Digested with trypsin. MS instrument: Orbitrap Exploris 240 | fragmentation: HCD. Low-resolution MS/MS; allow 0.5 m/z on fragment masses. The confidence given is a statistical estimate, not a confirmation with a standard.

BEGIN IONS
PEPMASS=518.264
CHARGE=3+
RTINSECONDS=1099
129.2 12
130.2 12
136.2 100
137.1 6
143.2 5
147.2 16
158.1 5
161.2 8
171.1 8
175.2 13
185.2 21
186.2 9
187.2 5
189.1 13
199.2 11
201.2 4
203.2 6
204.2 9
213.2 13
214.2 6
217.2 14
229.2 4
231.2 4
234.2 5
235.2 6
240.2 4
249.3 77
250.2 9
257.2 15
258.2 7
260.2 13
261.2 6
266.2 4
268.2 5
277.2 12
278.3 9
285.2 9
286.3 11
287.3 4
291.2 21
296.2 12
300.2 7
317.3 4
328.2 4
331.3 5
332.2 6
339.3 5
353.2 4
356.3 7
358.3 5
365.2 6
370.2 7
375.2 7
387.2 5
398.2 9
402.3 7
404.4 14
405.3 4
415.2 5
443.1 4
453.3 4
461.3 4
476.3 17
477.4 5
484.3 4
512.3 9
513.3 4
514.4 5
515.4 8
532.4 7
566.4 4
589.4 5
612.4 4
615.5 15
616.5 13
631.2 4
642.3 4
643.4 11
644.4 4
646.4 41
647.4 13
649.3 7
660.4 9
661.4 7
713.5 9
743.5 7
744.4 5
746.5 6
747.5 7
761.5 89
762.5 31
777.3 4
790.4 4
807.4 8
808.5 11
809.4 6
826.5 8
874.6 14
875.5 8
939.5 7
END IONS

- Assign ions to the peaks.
  147.2 y1
260.2 y2
331.3 y3
402.3 y4
615.5 y6
746.5 y7
296.2 b3
807.4 b8
404.4 b8²⁺
129.2 y1-H2O
268.2 a3

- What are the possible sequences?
  ASHPPTSEMVNAAIK
Reliability: confident, 99%